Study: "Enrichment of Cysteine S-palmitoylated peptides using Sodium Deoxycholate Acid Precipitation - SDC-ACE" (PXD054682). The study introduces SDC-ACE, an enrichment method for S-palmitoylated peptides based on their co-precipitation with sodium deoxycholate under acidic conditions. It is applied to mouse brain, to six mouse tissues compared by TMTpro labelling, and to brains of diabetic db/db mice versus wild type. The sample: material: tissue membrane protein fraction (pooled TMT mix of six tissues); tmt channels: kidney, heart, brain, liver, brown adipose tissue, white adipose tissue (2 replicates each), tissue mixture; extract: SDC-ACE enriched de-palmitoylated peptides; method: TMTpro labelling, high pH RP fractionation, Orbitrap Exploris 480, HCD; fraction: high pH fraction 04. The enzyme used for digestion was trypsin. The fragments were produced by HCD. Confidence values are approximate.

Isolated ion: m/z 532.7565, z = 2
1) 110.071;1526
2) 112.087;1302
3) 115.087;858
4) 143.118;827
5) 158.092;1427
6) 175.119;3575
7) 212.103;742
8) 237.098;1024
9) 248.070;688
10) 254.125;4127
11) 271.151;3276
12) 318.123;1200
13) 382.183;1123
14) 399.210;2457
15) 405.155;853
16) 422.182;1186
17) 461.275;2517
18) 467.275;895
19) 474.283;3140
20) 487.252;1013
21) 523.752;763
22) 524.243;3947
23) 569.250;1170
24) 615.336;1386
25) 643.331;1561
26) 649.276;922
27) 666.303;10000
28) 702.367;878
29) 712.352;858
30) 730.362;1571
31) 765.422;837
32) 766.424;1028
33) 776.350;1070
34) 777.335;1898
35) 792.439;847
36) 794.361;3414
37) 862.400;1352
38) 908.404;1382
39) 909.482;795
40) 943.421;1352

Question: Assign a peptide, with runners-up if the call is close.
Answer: NRQPFSC(+57.02)R - very strong

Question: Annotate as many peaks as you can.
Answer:
  666.303 y5
  254.125 b2-NH3
  524.243 p-NH3²⁺
  175.119 y1
  794.361 y6
  271.151 b2
  399.210 b3
  777.335 y6-NH3
  730.362 b6
  643.331 b5
  158.092 y1-NH3
  615.336 a5
  112.087 R-NH3 immonium
  318.123 y2-NH3
  422.182 y3
  569.250 y4
  382.183 b3-NH3
  776.350 y6-H2O
  649.276 y5-NH3
  702.367 a6
  712.352 b6-H2O
  405.155 y3-NH3
  523.752 p-H2O²⁺
  248.070 SC(+57.02) internal

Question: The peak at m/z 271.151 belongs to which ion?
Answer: What appears at m/z 271.151 is b2, namely the first 2 residues (NR), charge 1+.